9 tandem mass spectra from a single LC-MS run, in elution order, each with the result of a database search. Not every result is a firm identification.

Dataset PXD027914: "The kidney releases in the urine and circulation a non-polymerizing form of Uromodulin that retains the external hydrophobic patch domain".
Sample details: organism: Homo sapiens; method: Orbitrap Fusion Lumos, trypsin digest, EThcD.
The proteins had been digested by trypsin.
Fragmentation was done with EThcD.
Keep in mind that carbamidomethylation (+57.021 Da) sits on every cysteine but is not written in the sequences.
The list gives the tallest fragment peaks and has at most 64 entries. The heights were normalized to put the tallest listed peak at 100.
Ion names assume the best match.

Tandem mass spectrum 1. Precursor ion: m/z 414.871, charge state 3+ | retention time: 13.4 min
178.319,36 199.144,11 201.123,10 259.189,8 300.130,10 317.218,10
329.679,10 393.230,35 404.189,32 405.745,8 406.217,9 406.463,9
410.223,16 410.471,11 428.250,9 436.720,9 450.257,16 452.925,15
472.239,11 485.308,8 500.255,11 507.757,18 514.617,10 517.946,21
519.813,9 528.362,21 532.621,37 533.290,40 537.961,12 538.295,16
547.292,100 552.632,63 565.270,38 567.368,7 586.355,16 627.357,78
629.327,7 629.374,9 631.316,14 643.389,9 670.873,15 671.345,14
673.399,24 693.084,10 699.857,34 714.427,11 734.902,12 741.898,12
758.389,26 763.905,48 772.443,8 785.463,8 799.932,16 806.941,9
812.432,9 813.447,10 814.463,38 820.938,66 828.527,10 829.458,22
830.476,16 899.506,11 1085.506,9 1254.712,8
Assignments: no assignments
Best candidate: not identified
Neutral mass: 1241.591 Da

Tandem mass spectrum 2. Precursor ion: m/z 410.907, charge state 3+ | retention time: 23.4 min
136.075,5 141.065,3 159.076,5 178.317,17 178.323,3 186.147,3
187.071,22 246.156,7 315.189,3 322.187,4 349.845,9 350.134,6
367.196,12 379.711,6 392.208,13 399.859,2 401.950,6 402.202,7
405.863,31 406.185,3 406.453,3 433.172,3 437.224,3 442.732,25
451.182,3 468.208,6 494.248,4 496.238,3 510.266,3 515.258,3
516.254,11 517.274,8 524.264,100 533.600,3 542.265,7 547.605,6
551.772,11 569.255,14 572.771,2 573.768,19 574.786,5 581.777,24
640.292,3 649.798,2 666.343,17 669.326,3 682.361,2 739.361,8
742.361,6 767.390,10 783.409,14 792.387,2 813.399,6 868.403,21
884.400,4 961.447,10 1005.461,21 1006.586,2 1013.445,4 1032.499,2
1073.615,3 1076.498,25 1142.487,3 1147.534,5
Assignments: no assignments
Best candidate: no reliable match
Neutral mass: 1229.699 Da

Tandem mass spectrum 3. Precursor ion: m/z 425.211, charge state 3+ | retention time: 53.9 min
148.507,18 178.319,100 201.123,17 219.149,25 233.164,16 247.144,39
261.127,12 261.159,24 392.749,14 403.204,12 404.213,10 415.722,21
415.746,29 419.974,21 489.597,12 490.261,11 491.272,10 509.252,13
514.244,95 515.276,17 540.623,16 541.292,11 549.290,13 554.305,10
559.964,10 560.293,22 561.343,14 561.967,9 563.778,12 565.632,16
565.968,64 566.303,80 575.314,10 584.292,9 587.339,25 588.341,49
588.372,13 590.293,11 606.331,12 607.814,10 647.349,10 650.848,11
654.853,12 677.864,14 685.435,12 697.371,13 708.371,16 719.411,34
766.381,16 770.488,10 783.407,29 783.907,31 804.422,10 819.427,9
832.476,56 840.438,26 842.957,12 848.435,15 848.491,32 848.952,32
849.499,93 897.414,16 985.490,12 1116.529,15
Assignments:
514.244,y9++
563.778,y10++ +V
766.381,z6
897.414,z7 +M
247.144,b2 +FV
509.252,c5
848.435,c8 +IPE
985.490,c9 +H
1116.529,c10 +M
219.149,a2
Best candidate: FVGGMIPEHMR, fairly high, 90%
Calculated mass: 1272.6107 Da
Matched intensity: 17%
Neutral mass: 1272.611 Da

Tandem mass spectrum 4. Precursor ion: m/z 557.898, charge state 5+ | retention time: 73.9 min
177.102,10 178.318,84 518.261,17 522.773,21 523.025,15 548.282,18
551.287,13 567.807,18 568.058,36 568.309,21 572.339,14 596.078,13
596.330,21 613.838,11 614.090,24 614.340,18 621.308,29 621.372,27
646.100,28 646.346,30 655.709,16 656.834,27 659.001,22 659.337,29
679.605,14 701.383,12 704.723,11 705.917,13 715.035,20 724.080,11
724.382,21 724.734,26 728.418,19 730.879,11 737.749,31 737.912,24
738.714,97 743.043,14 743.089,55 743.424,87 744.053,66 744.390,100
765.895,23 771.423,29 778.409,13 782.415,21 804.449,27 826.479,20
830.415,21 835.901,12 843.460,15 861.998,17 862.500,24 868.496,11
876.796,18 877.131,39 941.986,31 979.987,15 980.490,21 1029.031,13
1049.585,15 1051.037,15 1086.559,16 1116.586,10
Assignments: no assignments
Best candidate: not identified
Neutral mass: 2784.454 Da

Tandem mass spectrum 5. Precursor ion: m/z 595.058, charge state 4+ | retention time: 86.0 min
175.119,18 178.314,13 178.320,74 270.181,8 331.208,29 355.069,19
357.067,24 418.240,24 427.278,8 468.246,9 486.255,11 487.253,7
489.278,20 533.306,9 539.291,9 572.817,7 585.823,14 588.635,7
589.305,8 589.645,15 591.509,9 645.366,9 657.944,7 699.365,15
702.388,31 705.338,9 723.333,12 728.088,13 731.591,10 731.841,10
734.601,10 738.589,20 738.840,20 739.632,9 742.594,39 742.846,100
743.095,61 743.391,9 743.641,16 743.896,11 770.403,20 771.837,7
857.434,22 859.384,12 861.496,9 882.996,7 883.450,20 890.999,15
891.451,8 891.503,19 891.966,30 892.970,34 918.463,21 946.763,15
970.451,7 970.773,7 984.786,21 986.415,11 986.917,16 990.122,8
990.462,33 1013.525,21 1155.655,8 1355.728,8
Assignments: no assignments
Best candidate: no confident match
Neutral mass: 2376.203 Da

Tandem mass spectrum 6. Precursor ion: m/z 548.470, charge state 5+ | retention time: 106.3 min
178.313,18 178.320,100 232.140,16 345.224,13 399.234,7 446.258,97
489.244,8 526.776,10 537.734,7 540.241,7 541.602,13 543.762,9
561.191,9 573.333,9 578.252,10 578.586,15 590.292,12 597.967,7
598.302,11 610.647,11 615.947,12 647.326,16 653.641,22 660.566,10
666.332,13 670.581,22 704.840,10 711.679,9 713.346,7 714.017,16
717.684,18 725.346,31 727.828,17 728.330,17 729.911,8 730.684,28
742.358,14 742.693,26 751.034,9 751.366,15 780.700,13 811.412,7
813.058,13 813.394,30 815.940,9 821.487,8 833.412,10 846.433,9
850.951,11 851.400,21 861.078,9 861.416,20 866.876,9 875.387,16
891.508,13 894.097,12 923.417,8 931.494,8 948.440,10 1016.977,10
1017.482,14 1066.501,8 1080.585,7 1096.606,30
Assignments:
666.332,z12++
597.967,z16+++
751.034,z20+++
813.058,z21+++ +W
851.400,z22+++ +D
489.244,c4
590.292,c5 +T
833.412,c7 +KD
948.440,c8 +D
647.326,c11++ +VVF
704.840,c12++ +D
846.433,c15++ +AVL
713.346,c19+++
742.358,c20+++ +S
780.700,c21+++ +D
861.078,c23+++ +QL
399.234,y3-NH3
598.302,z16+++ 13C
742.693,c20+++ 13C
751.366,z20+++ 13C
813.394,z21+++ 13C
861.416,c23+++ 13C
Best candidate: VADWTKDDVVFDAVLHHGDSDQLR, low, 60%; or another sequence or form, low, 40%
Neutral mass: 2737.314 Da

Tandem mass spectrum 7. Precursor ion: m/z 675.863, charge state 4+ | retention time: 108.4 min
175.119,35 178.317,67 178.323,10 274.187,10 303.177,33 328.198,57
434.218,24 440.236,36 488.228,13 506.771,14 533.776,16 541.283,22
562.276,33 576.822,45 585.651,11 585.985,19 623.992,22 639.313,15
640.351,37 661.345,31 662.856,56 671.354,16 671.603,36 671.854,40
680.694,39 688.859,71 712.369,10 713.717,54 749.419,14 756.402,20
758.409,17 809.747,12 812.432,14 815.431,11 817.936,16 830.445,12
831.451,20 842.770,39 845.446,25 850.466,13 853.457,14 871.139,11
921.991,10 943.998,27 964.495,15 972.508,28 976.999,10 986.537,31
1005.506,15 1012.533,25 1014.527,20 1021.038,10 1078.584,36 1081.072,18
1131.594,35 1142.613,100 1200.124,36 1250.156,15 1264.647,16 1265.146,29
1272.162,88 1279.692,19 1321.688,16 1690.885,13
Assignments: no assignments
Best candidate: no peptide assigned
Neutral mass: 2699.423 Da

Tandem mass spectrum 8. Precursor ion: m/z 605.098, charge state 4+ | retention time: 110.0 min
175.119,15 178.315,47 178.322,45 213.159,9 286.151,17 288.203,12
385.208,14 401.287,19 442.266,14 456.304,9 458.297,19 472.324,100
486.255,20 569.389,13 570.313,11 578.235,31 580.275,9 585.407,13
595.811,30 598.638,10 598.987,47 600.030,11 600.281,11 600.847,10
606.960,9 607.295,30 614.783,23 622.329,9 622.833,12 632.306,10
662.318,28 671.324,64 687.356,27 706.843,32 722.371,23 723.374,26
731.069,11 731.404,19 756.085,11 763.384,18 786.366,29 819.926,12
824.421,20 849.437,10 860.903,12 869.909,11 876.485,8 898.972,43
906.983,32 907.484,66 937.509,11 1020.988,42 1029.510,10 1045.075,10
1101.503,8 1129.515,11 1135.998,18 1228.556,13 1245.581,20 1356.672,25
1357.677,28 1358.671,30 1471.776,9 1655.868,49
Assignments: no assignments
Best candidate: unassigned
Neutral mass: 2416.363 Da
Part of the spectrum fits: VLVEEPSEEDTIAILR, charge 3, m/z 604.99; its peaks: y1 175.119, b2 213.159, y2 288.203, y3 401.287, y4 472.324, b5 570.313, y5 585.407, b11 1228.556

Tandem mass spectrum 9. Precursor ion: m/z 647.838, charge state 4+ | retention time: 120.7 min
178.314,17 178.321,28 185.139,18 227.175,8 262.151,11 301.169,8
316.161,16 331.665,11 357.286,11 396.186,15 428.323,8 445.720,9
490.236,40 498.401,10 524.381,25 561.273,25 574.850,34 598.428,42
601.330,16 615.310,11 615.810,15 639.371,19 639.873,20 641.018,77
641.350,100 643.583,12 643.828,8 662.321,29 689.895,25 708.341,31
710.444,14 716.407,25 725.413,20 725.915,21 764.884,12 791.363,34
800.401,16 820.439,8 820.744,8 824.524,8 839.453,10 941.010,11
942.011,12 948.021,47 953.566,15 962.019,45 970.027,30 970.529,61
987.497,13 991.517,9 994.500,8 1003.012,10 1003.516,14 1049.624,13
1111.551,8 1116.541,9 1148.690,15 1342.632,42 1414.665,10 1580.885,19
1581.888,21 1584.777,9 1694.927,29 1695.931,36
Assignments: no assignments
Best candidate: none found
Neutral mass: 2587.323 Da
Part of the spectrum fits: LLLAIGEPELVETANNSR, charge 3, m/z 647.02; its peaks: b2 227.175, y2 262.151, y4 490.236, b5 524.381, y5 561.273, y6 662.321, b7 710.444, y7 791.363, y9 1003.516, b10 1049.624, b11 1148.690